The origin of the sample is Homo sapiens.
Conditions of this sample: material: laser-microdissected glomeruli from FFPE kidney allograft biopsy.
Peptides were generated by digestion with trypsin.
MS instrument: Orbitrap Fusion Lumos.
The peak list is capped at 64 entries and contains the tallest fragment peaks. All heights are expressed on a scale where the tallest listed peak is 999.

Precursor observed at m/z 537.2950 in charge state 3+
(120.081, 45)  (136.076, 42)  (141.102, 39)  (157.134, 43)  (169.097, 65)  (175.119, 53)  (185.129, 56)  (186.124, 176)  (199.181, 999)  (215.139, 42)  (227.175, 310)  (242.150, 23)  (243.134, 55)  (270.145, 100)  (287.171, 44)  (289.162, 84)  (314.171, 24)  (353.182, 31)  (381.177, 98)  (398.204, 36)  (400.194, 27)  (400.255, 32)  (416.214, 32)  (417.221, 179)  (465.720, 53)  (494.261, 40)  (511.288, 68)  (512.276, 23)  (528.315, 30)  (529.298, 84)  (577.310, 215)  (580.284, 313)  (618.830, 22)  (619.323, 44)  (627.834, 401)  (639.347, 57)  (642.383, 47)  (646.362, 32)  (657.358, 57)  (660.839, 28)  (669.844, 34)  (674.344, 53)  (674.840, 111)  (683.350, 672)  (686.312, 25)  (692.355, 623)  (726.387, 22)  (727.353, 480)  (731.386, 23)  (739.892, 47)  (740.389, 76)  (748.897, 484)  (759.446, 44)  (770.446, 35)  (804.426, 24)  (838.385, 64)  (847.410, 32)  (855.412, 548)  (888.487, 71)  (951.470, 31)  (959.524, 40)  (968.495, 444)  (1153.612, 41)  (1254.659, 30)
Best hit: LLETK(cam)LQFYQNR [good]
Calculated monoisotopic mass: 1608.8624 Da
Precursor error: +0.5 ppm
Matched intensity: 82%
Bond coverage: 11 of 11
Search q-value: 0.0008
Precursor neutral mass: 1608.863 Da
Matched peaks: 199.181 is a2, 683.350 is y10-H2O^2, 692.355 is y10^2, 855.412 is y6, 748.897 is y11^2, 727.353 is y5, 968.495 is y7, 627.834 is y9^2, 580.284 is y4, 227.175 is b2, 577.310 is y8^2, 417.221 is y3, 289.162 is y2, 529.298 is internal-LETK(cam), 740.389 is y11-NH3^2, 838.385 is y6-NH3, 243.134 is internal-LE, 175.119 is y1, 642.383 is b5, 739.892 is y11-H2O^2, 120.081 is immonium F, 287.171 is internal-TK(cam), 619.323 is y9-NH3^2, 215.139 is internal-LE-CO, 136.076 is immonium Y, 1153.612 is y8, 398.204 is internal-ETK(cam)-H2O, 416.214 is internal-ETK(cam), 400.255 is internal-TK(cam)L, 951.470 is y7-NH3, 1254.659 is y9, 528.315 is internal-TK(cam)LQ, 400.194 is y3-NH3, 242.150 is internal-LQ, 618.830 is y9-H2O^2